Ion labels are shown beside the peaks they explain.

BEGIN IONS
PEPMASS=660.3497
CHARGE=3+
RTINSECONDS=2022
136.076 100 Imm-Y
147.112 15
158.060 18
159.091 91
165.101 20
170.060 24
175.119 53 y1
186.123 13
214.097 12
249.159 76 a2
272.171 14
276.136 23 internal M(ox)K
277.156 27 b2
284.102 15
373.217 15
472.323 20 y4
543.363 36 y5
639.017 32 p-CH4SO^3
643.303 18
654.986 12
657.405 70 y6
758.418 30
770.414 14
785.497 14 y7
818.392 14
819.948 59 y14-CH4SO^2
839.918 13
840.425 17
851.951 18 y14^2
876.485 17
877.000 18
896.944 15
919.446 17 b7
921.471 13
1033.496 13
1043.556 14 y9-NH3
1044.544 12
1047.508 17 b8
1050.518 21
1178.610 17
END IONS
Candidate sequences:
#1 YLVEREEQM(ox)KNAAIIR (99%)
Elemental formula: C85H143N25O27S; Precursor mass error: -1.7 ppm; Bonds covered: 8 of 15; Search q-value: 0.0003; Organism: Dreissena polymorpha; Order taken from the database: Y1-L2, V3-E7, A13-I15

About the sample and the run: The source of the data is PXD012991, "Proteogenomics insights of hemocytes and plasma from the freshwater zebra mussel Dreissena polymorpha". Species of origin: Dreissena polymorpha. Protease: trypsin. The instrument in this experiment was Q Exactive.